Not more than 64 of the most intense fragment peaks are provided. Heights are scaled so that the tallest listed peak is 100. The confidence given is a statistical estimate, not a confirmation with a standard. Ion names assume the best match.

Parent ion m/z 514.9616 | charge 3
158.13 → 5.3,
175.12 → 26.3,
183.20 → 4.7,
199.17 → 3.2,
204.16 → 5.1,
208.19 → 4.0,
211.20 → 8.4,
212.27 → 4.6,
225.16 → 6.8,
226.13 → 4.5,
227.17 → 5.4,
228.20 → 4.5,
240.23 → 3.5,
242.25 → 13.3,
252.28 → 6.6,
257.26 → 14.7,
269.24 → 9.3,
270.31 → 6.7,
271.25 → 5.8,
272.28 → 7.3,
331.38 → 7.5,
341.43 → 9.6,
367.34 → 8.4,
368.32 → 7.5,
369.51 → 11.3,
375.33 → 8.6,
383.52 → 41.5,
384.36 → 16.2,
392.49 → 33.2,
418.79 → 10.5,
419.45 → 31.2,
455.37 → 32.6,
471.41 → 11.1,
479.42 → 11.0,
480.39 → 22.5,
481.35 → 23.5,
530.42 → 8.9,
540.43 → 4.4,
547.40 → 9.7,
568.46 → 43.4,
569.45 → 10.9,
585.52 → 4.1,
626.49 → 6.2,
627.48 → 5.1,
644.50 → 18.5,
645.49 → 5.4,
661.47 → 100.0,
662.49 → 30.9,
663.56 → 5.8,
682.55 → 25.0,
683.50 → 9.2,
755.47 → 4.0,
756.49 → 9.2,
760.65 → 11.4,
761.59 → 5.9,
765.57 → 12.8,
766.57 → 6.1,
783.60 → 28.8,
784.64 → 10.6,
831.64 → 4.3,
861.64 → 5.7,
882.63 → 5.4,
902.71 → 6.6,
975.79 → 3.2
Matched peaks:
419.45	y3
547.40	y4
661.47	y5
331.38	y5^2+
760.65	y6
861.64	y7
644.50	y11^2+
455.37	b4
568.46	b5
682.55	b6
783.60	b7
392.49	b7^2+
882.63	b8
530.42	y4-NH3
479.42	y8-H2O^2+
367.34	b3-NH3
765.57	b7-H2O
383.52	b7-H2O^2+
540.43	a5
569.45	b5 isotope
662.49	y5 isotope
683.50	b6 isotope
761.59	y6 isotope
784.64	b7 isotope
Call: RVQALNTVNQSK(+57.02)K [55%]; alternatively RVQALNTVNQSKK(+57.02) [15%]; alternatively other [30%]
These differ only in where the modification sits.

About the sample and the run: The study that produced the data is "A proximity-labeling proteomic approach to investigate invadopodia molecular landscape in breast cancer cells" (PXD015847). Sample species: Homo sapiens. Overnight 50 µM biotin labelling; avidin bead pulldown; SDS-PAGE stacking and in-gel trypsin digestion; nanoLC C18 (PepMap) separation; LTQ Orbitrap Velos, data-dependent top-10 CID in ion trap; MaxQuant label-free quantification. Experimental condition: strain: MDA-MB-231; material: cells; extract: avidin pulldown of biotinylated proteins. Cleaved with trypsin. Instrument for these spectra: LTQ Orbitrap Velos. MS2 resolution: low (0.5 m/z tolerance).